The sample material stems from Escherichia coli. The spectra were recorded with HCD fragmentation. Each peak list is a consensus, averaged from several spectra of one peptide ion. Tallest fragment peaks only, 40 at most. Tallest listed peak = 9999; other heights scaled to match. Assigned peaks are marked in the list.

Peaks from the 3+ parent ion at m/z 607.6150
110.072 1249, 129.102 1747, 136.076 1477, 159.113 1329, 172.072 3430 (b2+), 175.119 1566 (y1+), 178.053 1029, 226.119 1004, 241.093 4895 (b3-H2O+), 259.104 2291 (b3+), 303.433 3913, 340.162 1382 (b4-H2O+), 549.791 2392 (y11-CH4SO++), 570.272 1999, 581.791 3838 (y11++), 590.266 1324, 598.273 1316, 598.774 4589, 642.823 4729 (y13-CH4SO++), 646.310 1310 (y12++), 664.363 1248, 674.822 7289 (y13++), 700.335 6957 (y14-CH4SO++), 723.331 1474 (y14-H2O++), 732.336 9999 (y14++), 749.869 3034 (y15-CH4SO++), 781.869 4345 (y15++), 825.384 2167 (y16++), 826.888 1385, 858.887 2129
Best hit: NGSVDGEGM[Oxidation]TNNGRGALR (very likely, 90%)
PTMs: oxidation on M9
Calculated mass: 1819.8231 Da
Share of listed intensity explained: 70%
Stretches of unproven order: N1-G2, G8-L17